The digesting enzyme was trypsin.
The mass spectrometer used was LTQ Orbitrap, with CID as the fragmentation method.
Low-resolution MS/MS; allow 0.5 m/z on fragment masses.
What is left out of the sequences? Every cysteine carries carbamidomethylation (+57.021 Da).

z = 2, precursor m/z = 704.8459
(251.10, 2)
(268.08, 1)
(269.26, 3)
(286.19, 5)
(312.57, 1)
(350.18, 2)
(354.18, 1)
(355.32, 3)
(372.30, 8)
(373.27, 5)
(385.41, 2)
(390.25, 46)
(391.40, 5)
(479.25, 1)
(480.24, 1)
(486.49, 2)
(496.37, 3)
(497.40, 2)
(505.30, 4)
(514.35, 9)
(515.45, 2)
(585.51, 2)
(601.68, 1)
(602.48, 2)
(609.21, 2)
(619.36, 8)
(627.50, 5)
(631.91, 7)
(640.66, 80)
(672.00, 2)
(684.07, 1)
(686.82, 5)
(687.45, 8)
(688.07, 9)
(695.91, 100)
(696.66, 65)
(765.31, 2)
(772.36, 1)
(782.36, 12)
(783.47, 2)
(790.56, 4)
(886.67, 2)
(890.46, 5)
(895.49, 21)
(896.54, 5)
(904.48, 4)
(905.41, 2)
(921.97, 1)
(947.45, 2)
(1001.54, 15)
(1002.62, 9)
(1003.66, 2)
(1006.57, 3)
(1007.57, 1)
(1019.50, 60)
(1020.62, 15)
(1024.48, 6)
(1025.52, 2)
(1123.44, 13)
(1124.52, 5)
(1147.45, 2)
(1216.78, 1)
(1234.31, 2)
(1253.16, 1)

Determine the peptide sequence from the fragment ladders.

Neutral precursor mass: 1407.677 Da, from m/z 704.8459 at charge 2+.

y series, C-terminal residue first, counted from water plus a proton (19.018):
y? 390.25: +371.23 = residues not identified by this step
y? 505.30: +115.05 = D
y? 619.36: +114.06 = N
y? 782.36: +163.00 = Y
y? 895.49: +113.13 = L/I
y? 1024.48: +128.99 = E
y? 1123.44: +98.96 = V
Subtract the last y ion from the whole peptide (MH+): 285.24 = a gap consistent with E + R, or V + W

b series, read from the N-terminus, beginning at a proton (1.007):
b2 286.19: +285.18 = a gap consistent with E + R, or V + W
b3 385.41: +99.22 = V
b4 514.35: +128.94 = E
b5 627.50: +113.15 = L/I
b6 790.56: +163.06 = Y
b7 904.48: +113.92 = N
b8 1019.50: +115.02 = D
b9 1147.45: +127.95 = K/Q
Gap from the last b ion to MH+ - H2O: 243.22 = a gap consistent with D + K/Q, or E + N, or G + W, or R + S

From these steps alone: <285.18>VELYND(K/Q)<243.22>. L = Leu or Ile.

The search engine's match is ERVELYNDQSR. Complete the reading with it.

Gap 285.18 -> ER (285.144)
Gap 243.22 -> SR (243.133)
Calculated mass 1407.674 Da; observed 1407.677 Da.

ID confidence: 0.99
Fragment ions:
b2-NH3 269.26
b2 286.19
y3-H2O 372.30
b3 385.41
y3 390.25
y3 isotope 391.40
b4-H2O 496.37
y4 505.30
b4 514.35
b4 isotope 515.45
y5 619.36
b5 627.50
y10++ 640.66
precursor-H2O++ 695.91
y6 782.36
y6 isotope 783.47
b6 790.56
y7 895.49
y7 isotope 896.54
b7 904.48
b7 isotope 905.41
b8-H2O 1001.54
b8-H2O isotope 1002.62
y8-H2O 1006.57
b8 1019.50
b8 isotope 1020.62
y8 1024.48
y8 isotope 1025.52
y9 1123.44
y9 isotope 1124.52
b9 1147.45